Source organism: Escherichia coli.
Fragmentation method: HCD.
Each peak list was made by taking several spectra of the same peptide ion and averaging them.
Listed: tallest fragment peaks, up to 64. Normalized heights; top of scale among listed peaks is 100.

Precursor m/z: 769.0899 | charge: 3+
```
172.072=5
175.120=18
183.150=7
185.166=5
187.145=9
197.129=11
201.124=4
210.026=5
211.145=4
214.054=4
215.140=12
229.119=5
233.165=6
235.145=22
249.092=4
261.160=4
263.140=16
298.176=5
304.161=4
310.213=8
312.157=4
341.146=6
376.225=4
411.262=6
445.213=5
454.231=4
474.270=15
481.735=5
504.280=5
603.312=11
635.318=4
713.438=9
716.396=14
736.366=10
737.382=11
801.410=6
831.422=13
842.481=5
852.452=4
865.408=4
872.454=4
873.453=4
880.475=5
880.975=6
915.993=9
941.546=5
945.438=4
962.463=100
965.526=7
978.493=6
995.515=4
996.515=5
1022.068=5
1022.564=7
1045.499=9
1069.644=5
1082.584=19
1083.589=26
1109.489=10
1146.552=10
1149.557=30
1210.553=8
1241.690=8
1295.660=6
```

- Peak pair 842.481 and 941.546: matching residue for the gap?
  Taking the difference yields 99.065, in agreement with valine (V), residue mass 99.068.

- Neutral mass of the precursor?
  Multiplying (m/z − 1.00728) by 3 gives a neutral mass of 2304.248 Da.

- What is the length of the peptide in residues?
  Peptide length = 21 residues.

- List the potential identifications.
  YVIVAGNAYLGDKVEPELAKR
Confidence in the match: 0.99

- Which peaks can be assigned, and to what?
  175.120 (y1) | 713.438 (y6) | 842.481 (y7) | 941.546 (y8) | 1069.644 (y9) | 1241.690 (y11) | 880.475 (y16++) | 915.993 (y17++) | 965.526 (y18++) | 1022.068 (y19++) | 263.140 (b2) | 376.225 (b3) | 235.145 (a2) | 880.975 (y16++ 13C) | 1022.564 (y19++ 13C)

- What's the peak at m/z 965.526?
  m/z 965.526 is y18++: the last 18 residues (VAGNAYLGDKVEPELAKR), charge 2+.